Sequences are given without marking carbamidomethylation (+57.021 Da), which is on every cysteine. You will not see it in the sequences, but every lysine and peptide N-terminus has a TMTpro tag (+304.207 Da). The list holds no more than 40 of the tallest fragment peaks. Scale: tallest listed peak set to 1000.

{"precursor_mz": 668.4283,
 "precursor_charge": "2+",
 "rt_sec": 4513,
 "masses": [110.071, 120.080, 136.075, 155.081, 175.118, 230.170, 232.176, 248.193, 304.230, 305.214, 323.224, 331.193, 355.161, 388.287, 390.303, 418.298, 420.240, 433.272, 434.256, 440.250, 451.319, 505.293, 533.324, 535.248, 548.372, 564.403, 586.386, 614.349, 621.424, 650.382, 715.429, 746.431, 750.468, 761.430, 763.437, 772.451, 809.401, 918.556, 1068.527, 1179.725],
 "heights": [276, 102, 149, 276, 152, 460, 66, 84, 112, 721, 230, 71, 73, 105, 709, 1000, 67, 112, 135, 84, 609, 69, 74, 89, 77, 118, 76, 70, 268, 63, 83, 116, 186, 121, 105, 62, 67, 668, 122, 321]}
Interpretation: LPAEGLK (possible); else IPAEGIK (possible)
Measured neutral mass: 1334.842 Da
Peak labels (top candidate): y1 451.319 | y2 564.403 | y3 621.424 | y4 750.468 | y6 918.556 | b1 418.298 | b3 586.386 | b4 715.429 | b5 772.451 | a1 390.303 | int. PAEG 355.161 | intact tag 305.214

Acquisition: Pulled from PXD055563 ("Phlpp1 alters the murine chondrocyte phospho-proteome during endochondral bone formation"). Sample source (organism): Mus musculus. Sample conditions: material: chondrocytes; extract: total protein (unenriched); fraction: 10. Digestion was done with trypsin. The instrument in this experiment was Orbitrap Fusion Lumos.